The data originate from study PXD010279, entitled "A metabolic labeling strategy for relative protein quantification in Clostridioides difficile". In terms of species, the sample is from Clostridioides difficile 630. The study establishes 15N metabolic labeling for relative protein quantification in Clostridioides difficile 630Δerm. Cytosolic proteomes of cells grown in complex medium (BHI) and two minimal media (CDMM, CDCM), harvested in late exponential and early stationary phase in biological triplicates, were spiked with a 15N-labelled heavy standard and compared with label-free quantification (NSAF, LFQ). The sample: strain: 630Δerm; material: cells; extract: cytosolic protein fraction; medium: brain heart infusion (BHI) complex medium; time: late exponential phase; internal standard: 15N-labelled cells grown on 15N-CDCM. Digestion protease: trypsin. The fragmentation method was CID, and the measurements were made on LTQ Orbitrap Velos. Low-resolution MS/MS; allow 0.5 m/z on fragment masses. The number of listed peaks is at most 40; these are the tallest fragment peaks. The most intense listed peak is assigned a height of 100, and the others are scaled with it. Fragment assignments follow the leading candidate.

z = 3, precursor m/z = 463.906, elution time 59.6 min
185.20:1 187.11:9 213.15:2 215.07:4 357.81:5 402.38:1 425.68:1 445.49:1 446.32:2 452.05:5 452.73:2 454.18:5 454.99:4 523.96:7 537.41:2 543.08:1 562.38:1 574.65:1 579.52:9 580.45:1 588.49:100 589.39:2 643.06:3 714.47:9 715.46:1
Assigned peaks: 187.11: a2, 215.07: b2, 523.96: y9^2+, 579.52: y10-18^2+, 588.49: y10^2+
Peptide: DVENELKNMGLK
Confidence: high, 90%
Calculated monoisotopic mass: 1388.6970 Da
Matched intensity: 72%
Source protein: Precursor of the S-layer proteins (slpA, Q183M8)
Neutral mass: 1388.696 Da